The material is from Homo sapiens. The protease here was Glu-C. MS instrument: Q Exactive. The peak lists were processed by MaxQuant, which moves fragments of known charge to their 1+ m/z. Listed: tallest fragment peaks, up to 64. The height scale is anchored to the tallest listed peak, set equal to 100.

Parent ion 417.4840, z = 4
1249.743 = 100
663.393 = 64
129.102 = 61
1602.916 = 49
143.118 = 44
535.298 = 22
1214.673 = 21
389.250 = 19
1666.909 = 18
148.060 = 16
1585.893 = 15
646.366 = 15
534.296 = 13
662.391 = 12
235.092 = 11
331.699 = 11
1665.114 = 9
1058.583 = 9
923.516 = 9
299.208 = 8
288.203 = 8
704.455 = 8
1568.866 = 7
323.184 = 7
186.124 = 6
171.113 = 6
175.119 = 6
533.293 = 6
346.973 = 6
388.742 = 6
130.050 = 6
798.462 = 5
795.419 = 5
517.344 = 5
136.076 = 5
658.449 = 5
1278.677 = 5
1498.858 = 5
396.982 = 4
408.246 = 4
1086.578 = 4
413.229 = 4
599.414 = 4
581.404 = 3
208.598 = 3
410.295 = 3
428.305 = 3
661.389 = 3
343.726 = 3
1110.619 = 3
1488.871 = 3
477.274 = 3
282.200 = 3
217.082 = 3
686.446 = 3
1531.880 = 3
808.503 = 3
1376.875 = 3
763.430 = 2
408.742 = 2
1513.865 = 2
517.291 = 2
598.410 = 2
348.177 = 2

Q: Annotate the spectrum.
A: 175.119 is y1, 288.203 is y2, 389.250 is y3, 517.344 is y4, 808.503 is y6, 1249.743 is y10, 1278.677 is b10, 186.124 is y3-H2O^2+, 331.699 is y5-H2O^2+, 1488.871 is y12-CH4SO, 795.419 is b7-CH4SO, 923.516 is b8-CH4SO, 1086.578 is b9-CH4SO, 1214.673 is b10-CH4SO, 413.229 is p-NH3^4+, 1666.909 is p, 136.076 is immonium Y

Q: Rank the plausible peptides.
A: NM(ox)RLGRDKYKTLR
Match probability: 99%

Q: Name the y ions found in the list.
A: y1, y2, y3, y4, y6 and y10.

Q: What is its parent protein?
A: Moesin (MSN, P26038), residues 548 to 560.

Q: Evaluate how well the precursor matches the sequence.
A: The error is -1.7 ppm, given a calculated m/z of 417.4847.

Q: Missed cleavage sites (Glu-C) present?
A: No missed cleavages.